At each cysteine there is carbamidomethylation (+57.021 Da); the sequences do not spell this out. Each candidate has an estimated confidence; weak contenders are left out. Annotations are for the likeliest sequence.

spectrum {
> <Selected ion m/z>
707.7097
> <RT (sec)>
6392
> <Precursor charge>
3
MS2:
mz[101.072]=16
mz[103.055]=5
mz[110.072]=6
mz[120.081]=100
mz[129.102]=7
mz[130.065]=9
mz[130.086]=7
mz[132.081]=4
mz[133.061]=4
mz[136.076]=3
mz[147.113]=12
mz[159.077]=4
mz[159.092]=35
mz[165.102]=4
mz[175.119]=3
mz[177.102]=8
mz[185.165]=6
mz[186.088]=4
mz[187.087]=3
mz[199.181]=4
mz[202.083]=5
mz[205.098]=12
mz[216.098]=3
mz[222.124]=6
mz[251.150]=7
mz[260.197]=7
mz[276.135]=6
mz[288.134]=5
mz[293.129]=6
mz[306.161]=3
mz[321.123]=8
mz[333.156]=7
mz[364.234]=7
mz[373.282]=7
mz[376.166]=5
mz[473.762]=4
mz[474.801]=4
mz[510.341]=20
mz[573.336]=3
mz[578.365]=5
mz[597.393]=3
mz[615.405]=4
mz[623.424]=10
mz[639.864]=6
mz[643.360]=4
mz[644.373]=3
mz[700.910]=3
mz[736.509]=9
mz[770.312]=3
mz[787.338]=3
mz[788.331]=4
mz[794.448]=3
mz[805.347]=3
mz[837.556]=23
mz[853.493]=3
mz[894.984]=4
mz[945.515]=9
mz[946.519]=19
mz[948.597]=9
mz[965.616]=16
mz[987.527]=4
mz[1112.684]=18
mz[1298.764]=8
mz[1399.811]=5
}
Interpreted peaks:
ion	m/z
y(1)	147.113
y(2)	260.197
y(3)	373.282
y(4)	510.341
y(5)	623.424
y(6)	736.509
y(7)	837.556
y(8)	965.616
y(9)	1112.684
y(10)	1298.764
y(11)	1399.811
y(13)²⁺	794.448
y(15)²⁺	894.984
y(17)²⁺	987.527
b(2)	205.098
b(3)	333.156
y(1)-H2O	129.102
y(1)-NH3	130.086
y(8)-NH3	948.597
y(8)-NH3²⁺	474.801
b(2)-H2O	187.087
b(8)-H2O	805.347
a(2)	177.102
internal GQ	186.088
internal SN	202.083
internal QS	216.098
internal IH	251.150
internal FQ	276.135
internal TW	288.134
internal LIH	364.234
Q immonium	101.072
H immonium	110.072
F immonium	120.081
W immonium	159.092
Top candidate: FGQSNSTTWFQTLIHLLK
Chance of being right: 99%
Lower-ranked matches: none
Formula: C99H149N25O27 | Backbone bonds with an ion: 15 of 17 | Protein match: Proton-coupled amino acid transporter 1 (SLC36A1, Q7Z2H8) | Observed mass: 2120.107 Da

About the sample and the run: The sample was taken from Homo sapiens. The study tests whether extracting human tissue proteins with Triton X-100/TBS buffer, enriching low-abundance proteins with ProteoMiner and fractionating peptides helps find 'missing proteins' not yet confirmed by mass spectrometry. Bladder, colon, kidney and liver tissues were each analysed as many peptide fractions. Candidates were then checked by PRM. Experimental condition: material: kidney tissue; method: LC-MS/MS, Q Exactive HF. The proteins underwent trypsin digestion. Frag. method: HCD.